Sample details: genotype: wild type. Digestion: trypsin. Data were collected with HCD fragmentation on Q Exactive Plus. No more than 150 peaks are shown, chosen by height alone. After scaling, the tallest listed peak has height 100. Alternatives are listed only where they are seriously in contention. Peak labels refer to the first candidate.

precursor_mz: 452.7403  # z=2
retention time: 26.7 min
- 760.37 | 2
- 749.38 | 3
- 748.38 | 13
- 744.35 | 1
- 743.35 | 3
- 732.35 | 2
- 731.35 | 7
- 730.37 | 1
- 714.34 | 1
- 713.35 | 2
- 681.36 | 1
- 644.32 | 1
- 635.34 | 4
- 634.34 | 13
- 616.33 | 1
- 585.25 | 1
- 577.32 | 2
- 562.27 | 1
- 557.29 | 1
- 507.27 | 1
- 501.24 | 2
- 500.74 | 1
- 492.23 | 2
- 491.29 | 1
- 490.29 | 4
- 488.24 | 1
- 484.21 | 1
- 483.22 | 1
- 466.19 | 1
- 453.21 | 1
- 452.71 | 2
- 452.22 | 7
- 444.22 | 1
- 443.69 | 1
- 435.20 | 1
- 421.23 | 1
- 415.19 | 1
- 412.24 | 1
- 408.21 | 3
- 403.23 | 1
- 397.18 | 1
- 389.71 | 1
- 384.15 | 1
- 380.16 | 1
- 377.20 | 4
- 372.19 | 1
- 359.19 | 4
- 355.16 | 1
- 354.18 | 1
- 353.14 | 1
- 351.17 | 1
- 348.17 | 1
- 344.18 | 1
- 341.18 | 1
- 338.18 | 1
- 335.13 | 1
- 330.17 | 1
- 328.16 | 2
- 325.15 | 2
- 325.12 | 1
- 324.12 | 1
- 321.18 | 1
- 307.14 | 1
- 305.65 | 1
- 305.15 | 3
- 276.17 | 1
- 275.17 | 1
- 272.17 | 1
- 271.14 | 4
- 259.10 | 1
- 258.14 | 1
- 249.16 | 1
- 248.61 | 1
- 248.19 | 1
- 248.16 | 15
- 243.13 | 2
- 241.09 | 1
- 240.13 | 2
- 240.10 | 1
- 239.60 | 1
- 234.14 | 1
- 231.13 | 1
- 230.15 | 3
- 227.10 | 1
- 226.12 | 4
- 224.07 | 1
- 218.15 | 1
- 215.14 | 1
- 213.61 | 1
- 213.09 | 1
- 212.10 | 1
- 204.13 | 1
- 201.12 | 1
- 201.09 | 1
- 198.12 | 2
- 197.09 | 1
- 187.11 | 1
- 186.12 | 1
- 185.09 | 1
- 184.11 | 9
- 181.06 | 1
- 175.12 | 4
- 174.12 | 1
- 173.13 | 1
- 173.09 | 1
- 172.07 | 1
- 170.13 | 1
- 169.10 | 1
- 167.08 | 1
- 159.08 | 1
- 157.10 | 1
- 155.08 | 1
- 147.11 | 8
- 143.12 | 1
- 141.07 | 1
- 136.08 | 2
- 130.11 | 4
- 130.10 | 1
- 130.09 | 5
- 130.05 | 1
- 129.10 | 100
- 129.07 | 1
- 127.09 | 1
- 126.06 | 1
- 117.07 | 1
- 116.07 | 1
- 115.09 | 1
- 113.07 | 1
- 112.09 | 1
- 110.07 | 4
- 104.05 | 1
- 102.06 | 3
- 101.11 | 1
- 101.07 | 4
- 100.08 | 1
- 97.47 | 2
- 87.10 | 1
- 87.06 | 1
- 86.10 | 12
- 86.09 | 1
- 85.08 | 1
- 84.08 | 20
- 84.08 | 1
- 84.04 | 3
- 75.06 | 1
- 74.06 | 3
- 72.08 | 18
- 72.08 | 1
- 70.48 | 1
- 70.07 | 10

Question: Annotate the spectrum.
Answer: 129.10: a(1); 84.08: imm K-NH3; 72.08: imm V; 248.16: y(2); 634.34: y(6); 748.38: y(7); 86.10: imm L/I; 147.11: y(1); 731.35: y(7)-NH3; 130.09: y(1)-NH3; 490.29: y(4); 359.19: y(3)-H2O; 377.20: y(3); 635.34: y(6) isotope; 271.14: b(2); 749.38: y(7) isotope; 84.04: imm E-H2O; 230.15: y(2)-H2O; 74.06: imm T; 102.06: imm E; 577.32: y(5); 732.35: y(7)-NH3 isotope; 243.13: internal LE; 328.16: b(3); 240.13: internal GSL-H2O; 616.33: y(6)-H2O; 173.13: internal SL-CO; 87.06: imm N; 241.09: internal NGS-H2O; 259.10: internal NGS; 249.16: y(2) isotope; 258.14: internal GSL; 730.37: y(7)-H2O; 201.12: internal SL; 157.10: b(1); 172.07: internal NG; 85.08: imm K-NH3 isotope; 330.17: internal SLE; 397.18: b(4)-H2O; 415.19: b(4); 215.14: internal LE-CO; 491.29: y(4) isotope; 372.19: internal NGSL; 344.18: internal LET; 87.10: imm L/I isotope; 101.11: imm K; 231.13: y(2)-NH3

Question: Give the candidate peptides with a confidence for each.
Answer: [+57.0215]-VNGSLETK
Assignment confidence: 85%
Other possibilities: something else (15%)

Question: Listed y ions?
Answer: y1, y2, y3, y4, y5, y6 and y7.

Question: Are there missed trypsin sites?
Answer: Zero missed sites.

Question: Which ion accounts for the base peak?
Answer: That peak, m/z 129.10, is a(1): the first residue (V), charge 1+, minus CO.

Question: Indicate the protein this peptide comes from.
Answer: Non-selective voltage-gated ion channel VDAC1 (Vdac1, Q60932), residues 67 to 74.